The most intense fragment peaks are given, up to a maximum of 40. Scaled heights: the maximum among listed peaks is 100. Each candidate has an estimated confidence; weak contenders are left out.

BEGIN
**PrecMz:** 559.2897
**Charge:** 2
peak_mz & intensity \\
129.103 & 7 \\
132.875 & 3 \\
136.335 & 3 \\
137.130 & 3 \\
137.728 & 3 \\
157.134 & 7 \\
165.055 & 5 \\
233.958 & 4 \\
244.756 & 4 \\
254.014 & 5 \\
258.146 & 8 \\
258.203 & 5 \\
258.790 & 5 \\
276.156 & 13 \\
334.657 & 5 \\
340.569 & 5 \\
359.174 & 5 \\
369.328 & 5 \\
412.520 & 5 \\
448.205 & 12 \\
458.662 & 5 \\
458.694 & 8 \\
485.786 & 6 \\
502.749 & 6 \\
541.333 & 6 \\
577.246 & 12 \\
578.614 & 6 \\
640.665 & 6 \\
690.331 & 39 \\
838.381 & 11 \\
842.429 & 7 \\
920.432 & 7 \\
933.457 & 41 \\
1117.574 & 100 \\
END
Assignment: LADKLEGDEK
Probability correct: 99%
PTMs: none
Mass error: -1.3 ppm
Cleavages seen: 6 of 9
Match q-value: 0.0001
Peak annotations:
129.103: y1-H2O
157.134: a2
258.146: y2-H2O
276.156: y2
448.205: y4
502.749: y9²⁺
541.333: b5
577.246: y5
690.331: y6
842.429: b8
933.457: y8
1117.574: p

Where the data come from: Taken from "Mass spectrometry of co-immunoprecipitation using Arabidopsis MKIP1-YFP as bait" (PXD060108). The sample is from Arabidopsis thaliana. The sample: strain: Col-0; extract: anti-YFP co-immunoprecipitate. Protease: trypsin. The mass spectrometer was Q Exactive. Charge deconvolution was applied to those fragments whose charge was readable.